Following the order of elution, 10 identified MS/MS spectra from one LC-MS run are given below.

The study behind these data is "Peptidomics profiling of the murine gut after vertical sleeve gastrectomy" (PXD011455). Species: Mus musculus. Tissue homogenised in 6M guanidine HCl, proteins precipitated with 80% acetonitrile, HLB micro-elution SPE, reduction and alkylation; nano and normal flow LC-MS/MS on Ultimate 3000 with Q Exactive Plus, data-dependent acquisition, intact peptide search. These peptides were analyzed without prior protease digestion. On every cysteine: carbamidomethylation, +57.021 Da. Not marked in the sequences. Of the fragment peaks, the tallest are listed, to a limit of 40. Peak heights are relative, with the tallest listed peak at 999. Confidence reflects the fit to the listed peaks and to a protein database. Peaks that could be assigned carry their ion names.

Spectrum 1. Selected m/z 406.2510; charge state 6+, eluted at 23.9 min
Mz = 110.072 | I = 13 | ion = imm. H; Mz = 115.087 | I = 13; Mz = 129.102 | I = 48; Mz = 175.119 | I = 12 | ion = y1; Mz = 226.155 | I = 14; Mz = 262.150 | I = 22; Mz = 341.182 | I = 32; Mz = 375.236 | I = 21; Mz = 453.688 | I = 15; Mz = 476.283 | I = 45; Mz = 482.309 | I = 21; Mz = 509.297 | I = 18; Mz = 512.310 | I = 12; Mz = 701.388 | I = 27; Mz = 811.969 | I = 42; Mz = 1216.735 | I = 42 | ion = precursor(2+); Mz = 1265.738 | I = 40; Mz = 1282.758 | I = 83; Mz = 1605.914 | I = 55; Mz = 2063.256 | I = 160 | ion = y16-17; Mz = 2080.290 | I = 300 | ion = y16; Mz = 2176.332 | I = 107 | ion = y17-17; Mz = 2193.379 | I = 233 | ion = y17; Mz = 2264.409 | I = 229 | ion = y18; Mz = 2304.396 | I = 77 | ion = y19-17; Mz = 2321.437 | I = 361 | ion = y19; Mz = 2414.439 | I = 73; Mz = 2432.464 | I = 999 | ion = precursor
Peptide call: (pyro)-QGALHRVPLRRHQSLRKKLR (85%)
Chemical formula: C106H186N42O24 | Precursor error: -0.1 ppm | Intensity explained: 81% | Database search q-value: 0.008

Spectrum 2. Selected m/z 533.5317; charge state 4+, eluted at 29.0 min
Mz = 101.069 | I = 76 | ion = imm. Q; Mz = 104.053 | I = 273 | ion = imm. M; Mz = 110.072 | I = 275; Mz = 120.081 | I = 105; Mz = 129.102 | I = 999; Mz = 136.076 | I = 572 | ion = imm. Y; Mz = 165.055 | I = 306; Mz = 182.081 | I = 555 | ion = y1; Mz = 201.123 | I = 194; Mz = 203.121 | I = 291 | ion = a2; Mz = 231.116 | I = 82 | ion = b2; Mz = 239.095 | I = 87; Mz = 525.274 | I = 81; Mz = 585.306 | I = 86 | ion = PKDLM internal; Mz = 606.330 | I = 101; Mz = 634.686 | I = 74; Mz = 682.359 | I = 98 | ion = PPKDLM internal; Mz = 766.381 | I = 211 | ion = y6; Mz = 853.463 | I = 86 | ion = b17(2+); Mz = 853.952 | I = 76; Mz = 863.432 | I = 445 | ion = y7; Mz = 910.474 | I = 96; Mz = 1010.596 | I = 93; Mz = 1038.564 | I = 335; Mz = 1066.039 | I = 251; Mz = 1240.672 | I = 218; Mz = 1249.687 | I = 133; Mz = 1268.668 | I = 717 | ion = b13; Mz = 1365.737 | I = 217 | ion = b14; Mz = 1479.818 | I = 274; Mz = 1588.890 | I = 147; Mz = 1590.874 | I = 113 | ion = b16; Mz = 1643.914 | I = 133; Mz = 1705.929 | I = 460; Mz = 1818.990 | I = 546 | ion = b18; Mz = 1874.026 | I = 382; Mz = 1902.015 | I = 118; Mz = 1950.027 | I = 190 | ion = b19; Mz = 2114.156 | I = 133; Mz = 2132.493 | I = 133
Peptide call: MVKEQKGKGPGGAPPKDLMY (90%)
Chemical formula: C94H155N25O27S2 | Precursor error: +0.5 ppm | Intensity explained: 47% | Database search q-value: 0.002

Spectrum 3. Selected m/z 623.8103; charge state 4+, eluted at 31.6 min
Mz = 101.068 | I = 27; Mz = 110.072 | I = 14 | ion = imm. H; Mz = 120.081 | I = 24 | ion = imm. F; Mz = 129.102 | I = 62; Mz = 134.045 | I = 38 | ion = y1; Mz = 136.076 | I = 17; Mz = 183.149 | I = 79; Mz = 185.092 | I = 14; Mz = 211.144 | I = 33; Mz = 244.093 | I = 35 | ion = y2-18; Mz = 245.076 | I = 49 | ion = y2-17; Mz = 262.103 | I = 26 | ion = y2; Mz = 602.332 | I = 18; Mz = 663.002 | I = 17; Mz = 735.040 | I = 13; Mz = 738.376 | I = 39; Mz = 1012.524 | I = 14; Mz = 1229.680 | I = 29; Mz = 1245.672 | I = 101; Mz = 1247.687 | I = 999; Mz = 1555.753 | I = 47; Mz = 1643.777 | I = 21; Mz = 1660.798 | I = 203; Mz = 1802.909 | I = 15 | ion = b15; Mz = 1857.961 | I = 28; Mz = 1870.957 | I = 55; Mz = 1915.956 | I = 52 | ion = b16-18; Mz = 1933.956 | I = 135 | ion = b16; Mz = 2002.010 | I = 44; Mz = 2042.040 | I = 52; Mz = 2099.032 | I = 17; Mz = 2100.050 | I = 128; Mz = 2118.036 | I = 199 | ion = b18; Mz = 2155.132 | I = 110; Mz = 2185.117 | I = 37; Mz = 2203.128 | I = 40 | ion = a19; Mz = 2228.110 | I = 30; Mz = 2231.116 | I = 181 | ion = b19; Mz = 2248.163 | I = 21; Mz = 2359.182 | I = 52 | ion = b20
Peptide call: FSKKSCIVHRMNKDAMPSLQD (90%)
Chemical formula: C105H174N32O32S3 | Precursor error: -0.5 ppm | Intensity explained: 28% | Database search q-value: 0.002

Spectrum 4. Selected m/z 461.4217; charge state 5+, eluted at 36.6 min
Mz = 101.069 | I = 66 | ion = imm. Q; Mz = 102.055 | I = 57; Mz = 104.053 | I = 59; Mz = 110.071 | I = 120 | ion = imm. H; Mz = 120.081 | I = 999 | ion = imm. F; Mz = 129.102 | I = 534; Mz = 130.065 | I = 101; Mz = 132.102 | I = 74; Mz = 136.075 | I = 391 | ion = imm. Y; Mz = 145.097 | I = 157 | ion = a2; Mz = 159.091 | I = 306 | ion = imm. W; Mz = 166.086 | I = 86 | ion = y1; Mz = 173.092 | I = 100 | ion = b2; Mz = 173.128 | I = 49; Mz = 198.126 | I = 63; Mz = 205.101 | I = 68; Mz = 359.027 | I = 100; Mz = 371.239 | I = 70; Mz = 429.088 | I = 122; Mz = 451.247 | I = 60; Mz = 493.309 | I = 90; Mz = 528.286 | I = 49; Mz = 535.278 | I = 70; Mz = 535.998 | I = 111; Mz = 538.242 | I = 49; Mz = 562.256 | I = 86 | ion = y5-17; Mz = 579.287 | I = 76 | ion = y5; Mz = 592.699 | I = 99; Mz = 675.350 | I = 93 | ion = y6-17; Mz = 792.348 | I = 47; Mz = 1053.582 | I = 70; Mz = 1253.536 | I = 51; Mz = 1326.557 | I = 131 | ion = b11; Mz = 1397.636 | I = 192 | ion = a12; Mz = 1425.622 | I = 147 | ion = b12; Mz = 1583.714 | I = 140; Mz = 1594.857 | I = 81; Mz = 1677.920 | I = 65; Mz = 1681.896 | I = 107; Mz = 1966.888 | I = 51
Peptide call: TAAHCHNDKYQVWLGKNNF (90%)
Chemical formula: C102H147N31O29S | Precursor error: +0.8 ppm | Intensity explained: 55% | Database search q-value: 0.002

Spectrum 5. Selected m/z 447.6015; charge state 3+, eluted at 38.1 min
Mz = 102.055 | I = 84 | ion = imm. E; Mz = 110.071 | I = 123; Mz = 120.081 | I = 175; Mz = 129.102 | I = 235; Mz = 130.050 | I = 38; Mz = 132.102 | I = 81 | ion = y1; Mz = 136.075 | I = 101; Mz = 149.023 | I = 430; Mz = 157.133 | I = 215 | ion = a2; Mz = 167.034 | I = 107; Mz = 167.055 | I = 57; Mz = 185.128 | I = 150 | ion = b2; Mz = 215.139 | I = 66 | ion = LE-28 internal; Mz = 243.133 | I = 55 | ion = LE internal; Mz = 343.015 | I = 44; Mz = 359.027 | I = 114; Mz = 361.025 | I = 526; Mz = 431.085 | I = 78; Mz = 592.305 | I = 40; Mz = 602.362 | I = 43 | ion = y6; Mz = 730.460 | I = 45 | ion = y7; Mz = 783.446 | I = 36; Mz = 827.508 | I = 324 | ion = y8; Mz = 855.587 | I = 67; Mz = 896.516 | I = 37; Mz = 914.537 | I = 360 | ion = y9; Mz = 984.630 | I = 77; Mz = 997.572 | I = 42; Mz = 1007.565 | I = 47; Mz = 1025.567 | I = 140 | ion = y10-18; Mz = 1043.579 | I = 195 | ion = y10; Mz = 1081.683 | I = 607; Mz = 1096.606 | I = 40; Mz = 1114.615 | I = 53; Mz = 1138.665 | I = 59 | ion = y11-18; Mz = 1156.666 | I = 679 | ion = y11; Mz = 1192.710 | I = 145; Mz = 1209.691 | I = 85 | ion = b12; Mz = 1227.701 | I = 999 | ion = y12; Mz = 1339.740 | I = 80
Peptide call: LALESPKGRGTVL (99%)
Chemical formula: C59H105N17O18 | Precursor error: +0.2 ppm | Intensity explained: 52% | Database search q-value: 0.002

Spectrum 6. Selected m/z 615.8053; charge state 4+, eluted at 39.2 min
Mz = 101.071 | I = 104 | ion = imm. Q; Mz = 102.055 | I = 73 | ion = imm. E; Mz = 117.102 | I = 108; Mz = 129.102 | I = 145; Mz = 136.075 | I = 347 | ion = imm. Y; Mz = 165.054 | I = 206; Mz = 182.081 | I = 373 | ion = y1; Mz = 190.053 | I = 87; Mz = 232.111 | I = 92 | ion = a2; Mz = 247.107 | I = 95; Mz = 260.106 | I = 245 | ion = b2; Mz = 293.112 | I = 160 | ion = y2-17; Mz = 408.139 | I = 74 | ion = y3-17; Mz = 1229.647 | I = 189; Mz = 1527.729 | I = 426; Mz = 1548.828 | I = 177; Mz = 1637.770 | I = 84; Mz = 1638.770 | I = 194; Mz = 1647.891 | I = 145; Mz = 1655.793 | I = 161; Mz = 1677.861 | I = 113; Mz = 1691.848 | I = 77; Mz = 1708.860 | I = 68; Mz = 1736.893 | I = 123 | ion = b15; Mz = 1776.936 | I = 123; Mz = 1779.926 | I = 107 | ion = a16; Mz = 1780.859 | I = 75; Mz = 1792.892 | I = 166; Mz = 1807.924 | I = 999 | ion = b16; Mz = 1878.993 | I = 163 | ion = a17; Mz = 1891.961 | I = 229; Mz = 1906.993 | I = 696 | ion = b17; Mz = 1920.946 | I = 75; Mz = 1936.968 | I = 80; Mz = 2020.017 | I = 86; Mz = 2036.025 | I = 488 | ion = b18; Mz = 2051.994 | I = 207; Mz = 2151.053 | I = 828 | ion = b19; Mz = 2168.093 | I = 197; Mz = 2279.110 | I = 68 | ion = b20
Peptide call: VCVTCSKKLAGQRFTAVEDQY (90%)
Chemical formula: C105H170N30O34S2 | Precursor error: -0.7 ppm | Intensity explained: 58% | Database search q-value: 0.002

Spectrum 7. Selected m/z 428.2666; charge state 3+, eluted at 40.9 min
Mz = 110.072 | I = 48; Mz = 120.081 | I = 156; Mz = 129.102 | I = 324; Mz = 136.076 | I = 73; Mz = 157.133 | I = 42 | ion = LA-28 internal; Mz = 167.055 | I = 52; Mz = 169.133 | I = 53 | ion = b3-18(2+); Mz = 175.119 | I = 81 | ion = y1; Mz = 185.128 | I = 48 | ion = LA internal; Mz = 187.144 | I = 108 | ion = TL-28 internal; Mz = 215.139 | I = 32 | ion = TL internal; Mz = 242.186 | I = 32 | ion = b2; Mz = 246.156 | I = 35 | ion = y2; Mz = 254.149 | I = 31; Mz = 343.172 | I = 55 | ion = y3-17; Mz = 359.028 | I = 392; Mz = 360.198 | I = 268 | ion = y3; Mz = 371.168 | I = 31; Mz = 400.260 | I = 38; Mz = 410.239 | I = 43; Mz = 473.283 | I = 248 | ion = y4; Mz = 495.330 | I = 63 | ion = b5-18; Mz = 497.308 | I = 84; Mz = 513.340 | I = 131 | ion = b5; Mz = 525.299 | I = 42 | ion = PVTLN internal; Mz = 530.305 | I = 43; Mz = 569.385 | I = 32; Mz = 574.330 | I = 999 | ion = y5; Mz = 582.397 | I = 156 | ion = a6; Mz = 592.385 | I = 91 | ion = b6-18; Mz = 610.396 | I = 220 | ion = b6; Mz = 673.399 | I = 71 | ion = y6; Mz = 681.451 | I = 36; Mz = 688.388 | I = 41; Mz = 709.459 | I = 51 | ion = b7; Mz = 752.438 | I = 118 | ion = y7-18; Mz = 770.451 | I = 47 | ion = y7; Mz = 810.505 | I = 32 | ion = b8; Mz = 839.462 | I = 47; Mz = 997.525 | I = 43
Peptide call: IKLASPVTLNAR (98%)
Chemical formula: C57H103N17O16 | Precursor error: +0.9 ppm | Intensity explained: 67% | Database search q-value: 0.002

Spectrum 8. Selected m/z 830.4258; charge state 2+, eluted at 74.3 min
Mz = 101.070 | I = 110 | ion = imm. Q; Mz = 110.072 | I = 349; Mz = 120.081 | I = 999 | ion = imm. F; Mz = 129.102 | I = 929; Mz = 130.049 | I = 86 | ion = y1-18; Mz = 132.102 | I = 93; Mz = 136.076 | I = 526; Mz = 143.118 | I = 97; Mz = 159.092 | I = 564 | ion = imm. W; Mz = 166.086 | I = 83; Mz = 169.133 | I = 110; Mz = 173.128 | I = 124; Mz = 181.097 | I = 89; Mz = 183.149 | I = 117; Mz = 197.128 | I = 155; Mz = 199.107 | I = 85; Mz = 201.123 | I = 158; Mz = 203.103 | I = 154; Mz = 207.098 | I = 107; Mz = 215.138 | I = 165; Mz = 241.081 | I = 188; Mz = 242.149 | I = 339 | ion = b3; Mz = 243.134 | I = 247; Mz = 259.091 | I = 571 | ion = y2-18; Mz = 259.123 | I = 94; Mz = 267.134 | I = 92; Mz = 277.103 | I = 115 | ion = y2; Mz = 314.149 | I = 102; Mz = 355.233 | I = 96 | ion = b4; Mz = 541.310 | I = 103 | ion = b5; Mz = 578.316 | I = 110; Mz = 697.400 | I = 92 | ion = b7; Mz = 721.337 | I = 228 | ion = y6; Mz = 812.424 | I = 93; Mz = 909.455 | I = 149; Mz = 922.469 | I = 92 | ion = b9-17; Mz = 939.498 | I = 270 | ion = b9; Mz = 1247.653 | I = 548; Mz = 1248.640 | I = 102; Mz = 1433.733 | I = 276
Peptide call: AAVLWGVNQPFSIEE (90%)
Chemical formula: C77H114N18O23 | Precursor error: +4.0 ppm | Intensity explained: 41% | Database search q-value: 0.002

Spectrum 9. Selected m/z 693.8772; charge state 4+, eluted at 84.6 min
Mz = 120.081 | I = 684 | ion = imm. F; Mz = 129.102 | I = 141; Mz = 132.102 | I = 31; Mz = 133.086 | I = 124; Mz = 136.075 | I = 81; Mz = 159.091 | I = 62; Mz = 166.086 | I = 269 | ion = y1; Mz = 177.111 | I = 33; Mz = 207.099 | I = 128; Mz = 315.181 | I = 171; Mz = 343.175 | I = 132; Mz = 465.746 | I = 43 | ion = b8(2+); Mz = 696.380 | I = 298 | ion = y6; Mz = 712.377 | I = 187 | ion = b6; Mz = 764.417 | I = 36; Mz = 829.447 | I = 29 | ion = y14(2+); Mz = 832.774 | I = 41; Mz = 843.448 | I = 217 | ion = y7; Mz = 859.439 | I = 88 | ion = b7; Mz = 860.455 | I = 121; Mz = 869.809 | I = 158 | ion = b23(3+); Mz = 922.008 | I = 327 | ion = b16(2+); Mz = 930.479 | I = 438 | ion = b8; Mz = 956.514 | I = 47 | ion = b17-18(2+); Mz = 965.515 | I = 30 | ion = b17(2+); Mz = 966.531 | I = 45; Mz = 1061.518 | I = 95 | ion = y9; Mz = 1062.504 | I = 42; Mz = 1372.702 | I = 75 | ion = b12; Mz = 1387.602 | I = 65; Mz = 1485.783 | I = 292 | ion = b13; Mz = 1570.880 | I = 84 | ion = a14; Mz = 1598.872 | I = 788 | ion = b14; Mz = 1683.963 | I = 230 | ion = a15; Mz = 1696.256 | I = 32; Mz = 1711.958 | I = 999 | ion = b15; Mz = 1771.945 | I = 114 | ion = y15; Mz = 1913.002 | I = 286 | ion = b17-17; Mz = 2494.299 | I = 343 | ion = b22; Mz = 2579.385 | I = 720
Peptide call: VMRIPDFAANTRLLIMSFGRFGIF (99%)
Chemical formula: C129H202N34O30S2 | Precursor error: +1.1 ppm | Intensity explained: 75% | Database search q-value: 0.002

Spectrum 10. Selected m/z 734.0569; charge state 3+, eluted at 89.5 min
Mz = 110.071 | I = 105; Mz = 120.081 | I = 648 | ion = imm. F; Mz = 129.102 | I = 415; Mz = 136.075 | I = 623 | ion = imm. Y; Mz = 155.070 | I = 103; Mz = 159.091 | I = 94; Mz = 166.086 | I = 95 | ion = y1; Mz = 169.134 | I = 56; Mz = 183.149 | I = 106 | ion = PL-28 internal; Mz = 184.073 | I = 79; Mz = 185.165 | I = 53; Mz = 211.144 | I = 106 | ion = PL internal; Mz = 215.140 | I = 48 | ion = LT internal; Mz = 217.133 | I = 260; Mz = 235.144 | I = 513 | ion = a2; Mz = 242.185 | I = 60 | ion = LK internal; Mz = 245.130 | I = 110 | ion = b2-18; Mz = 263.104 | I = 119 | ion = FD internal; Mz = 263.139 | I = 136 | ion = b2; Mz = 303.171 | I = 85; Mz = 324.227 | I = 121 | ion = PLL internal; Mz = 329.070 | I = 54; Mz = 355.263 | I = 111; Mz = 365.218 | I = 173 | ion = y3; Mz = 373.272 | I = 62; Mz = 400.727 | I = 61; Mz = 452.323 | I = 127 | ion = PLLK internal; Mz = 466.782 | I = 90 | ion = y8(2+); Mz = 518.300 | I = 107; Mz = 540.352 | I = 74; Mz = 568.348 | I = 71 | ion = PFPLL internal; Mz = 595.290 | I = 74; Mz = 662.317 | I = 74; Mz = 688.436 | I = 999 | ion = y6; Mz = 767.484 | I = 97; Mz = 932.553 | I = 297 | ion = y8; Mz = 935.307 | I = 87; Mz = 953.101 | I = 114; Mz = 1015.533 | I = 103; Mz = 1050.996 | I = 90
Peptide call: YVEEFDASLLTPFPLLKAF (90%)
Chemical formula: C108H158N20O29 | Precursor error: -0.7 ppm | Intensity explained: 65% | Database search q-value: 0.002